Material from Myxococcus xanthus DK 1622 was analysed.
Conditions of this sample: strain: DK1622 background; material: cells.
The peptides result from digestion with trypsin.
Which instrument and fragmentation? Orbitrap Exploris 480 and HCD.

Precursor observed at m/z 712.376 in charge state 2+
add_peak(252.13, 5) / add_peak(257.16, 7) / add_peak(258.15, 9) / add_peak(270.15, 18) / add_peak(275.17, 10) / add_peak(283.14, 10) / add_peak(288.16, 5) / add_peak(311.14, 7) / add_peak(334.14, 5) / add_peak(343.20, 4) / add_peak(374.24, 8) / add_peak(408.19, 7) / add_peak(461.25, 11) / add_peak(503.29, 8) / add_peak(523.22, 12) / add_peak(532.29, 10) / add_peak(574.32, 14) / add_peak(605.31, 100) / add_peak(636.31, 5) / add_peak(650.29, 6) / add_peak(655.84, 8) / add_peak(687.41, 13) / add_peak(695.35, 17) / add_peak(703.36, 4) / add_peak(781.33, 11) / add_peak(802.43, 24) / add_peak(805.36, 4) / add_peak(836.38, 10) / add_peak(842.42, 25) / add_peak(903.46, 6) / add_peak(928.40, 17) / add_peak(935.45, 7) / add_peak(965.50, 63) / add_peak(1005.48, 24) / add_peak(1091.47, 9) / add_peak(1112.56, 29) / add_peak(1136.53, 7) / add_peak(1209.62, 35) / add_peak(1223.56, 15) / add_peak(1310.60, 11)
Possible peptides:
1. LTPFYDLAEVQK, confident
Mods: none | Elemental formula: C67H102N14O20 | Calculated mass: 1422.7395 Da | Intensity explained: 62% | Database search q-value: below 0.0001 | Species: Myxococcus xanthus | Stretches of unproven order: Q11-K12
Interpreted peaks:
275.17: y2
374.24: y3
503.29: y4
574.32: y5
687.41: y6
802.43: y7
965.50: y8
1112.56: y9
1209.62: y10
605.31: y10++
655.84: y11++
257.16: y2-H2O
258.15: y2-NH3
903.46: b8-H2O
283.14: int(FY-CO)
311.14: int(FY)
408.19: int(PFY)
523.22: int(PFYD)
636.31: int(PFYDL)
Probably mixed in: LSSMYFYAWQK/2 at m/z 712.34, with b3 288.16, y3 461.25, y4 532.29, y5 695.35, y6 842.42, y7 1005.48, y8 1136.53, y9 1223.56